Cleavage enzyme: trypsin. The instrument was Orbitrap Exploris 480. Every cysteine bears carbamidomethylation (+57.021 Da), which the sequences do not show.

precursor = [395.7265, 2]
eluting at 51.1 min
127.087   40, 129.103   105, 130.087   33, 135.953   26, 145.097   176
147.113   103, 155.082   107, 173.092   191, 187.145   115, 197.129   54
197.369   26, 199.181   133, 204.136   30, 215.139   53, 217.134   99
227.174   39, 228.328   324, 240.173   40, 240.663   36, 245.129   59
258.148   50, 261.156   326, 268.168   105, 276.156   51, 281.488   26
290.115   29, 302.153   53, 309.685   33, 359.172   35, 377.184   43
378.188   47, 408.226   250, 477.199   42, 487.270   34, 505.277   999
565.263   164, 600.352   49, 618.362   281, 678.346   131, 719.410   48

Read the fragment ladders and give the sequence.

The 2+ precursor at m/z 395.7265 corresponds to a neutral mass of 789.438 Da.

Series: y; read from: C-terminus; start: water plus a proton (19.018):
y1 147.113: +128.095 = K
y2 204.136: +57.023 = G
y3 261.156: +57.020 = G
y4 408.226: +147.070 = F
y5 505.277: +97.051 = P
y6 618.362: +113.085 = L/I
y7 719.410: +101.048 = T
End of the y ladder to MH+: 71.04 = A

The assignment is ATLPFGGK, and calculation gives its mass as 789.438 Da. Caveat: nothing in these steps tells L from I.

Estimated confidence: near certain
Annotation:
y1-H2O: 129.103
y1-NH3: 130.087
a2: 145.097
y1: 147.113
b2-H2O: 155.082
b2: 173.092
internal TL-CO: 187.145
internal TL-H2O: 197.129
y2: 204.136
internal TL: 215.139
internal PF-CO: 217.134
internal PF: 245.129
y3: 261.156
b3-H2O: 268.168
internal PFG: 302.153
y6^2: 309.685
internal PFGG: 359.172
y4: 408.226
y5: 505.277
y6: 618.362
y7: 719.410